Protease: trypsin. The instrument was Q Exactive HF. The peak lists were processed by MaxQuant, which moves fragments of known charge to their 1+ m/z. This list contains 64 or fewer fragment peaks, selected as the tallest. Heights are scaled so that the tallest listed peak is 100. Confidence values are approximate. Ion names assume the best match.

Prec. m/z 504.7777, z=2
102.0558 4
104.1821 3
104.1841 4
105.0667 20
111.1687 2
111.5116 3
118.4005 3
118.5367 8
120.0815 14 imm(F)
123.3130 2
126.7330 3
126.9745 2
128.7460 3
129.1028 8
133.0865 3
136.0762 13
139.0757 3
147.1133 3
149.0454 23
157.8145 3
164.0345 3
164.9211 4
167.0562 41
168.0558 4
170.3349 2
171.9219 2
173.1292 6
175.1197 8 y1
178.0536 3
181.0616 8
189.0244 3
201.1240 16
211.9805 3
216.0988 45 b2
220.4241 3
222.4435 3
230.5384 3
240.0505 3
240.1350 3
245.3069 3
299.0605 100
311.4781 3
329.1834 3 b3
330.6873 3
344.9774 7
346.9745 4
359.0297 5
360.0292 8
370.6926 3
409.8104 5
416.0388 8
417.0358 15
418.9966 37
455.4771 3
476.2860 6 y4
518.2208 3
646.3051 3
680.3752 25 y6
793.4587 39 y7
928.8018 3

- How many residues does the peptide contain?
  Peptide length = 9 residues.

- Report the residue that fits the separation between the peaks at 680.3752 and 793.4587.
  A gap of 113.0835 fits leucine or isoleucine (L/I), residue mass 113.0841.

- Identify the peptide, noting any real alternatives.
  SQLGFTSIR - 0.90

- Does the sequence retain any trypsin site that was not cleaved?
  There are none.

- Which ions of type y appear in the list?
  y1, y4, y6 and y7.